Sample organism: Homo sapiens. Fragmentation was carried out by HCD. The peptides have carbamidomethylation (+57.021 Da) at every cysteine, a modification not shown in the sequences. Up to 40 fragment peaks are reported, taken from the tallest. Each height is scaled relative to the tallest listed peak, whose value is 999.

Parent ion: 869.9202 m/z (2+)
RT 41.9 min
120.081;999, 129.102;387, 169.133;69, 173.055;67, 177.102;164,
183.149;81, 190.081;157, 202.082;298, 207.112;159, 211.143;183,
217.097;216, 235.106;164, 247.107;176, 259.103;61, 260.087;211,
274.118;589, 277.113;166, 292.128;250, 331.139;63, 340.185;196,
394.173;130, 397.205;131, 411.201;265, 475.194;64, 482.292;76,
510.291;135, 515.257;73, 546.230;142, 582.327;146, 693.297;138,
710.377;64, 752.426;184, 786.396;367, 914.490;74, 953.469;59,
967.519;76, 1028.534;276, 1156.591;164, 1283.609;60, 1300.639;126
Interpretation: FSGFGSGAGGKPLEGLSNG [firm, 99%]
Modified residues: none | Formula: C76H115N21O26 | Theoretical neutral mass: 1737.8322 Da | Explained intensity: 71% | From protein: Nuclear pore complex protein Nup50 (NUP50, Q9UKX7) | Protein positions: 73-91 | Taxon: Homo sapiens | Order taken from the database: F1-S2, G5-S6, G7-A8, P12-L16, N18-G19
What each peak is:
ion	m/z
F immonium	120.08
b3-H2O	274.12
y8	786.40
int. SN	202.08
y11	1028.53
b3	292.13
b2-H2O	217.10
y3-NH3	260.09
int. PLE	340.19
int. PL	211.14
y3	277.11
y13	1156.59
b2	235.11
a2	207.11
y2	190.08
b8-H2O	693.30
int. PLEGL	510.29
int. PLEG	397.21
y15	1300.64
int. PL-CO	183.15
y9	914.49
y2-NH3	173.06
y3-H2O	259.10
y15-NH3	1283.61